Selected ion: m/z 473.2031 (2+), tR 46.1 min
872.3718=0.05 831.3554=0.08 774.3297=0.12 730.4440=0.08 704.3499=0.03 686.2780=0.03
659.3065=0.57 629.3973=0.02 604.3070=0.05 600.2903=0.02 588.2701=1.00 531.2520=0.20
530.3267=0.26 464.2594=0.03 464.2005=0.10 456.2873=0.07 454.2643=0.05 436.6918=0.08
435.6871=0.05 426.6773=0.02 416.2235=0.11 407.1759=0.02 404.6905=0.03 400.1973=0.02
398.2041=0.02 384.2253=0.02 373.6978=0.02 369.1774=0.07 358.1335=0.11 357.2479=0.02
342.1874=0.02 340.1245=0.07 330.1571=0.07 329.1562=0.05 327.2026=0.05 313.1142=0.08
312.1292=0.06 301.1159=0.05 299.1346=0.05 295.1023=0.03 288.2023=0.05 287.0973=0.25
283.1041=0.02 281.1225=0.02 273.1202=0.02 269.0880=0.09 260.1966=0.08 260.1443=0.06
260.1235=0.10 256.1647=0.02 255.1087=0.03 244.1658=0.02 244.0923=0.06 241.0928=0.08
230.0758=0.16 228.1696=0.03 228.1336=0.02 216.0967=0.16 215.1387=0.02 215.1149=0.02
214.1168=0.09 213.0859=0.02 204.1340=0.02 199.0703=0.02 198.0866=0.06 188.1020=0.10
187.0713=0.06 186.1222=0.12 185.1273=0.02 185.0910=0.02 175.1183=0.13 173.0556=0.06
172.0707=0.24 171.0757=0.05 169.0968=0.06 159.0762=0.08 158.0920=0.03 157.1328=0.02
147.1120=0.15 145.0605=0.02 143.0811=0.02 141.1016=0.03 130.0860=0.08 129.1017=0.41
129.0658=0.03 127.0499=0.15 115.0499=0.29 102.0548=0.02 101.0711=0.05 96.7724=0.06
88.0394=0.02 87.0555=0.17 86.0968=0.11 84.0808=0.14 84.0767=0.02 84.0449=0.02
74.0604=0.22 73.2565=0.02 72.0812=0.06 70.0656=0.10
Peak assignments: y3 +PSG at 260.12, y4 +R at 416.22, y5 +D at 531.25, y6 +G at 588.27, y7 +A at 659.31, y7^2 at 330.16, y8 +D at 774.33, y9 +G at 831.36, b2 +GG at 115.05, b3 +G at 172.07, b4 +D at 287.10, b5 +A at 358.13, b8 +GDR at 686.28, b10^2 +PS at 435.69, y2-H2O at 145.06, y9-H2O^2 at 407.18, b4-H2O at 269.09, b5-H2O at 340.12, b10-H2O^2 at 426.68, a2 at 87.06, precursor-H2O^2 at 464.20, internal-AG-CO at 101.07, internal-AG at 129.07, internal-DA-CO at 159.08, internal-GD at 173.06, internal-PS at 185.09, internal-DA at 187.07, internal-GGD at 230.08, internal-GDA at 244.09, internal-GDR at 329.16, immonium P at 70.07, immonium D at 88.04
Likeliest peptide: GGGDAGDRPSG
Match probability: 99%
Other candidates: none
Modified residues: none
Calculated mass: 944.3948 Da
Matched intensity: 51%
Backbone bonds with an ion: 8 of 10
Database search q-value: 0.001
Precursor neutral mass: 944.392 Da
Termini: one end was not made by the enzyme

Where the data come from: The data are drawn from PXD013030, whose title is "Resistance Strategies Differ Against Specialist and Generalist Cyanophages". The sample: organism: Synechococcus; treatment: cyanophage infection. Digestion: trypsin. Recorded with HCD fragmentation (instrument: Q Exactive).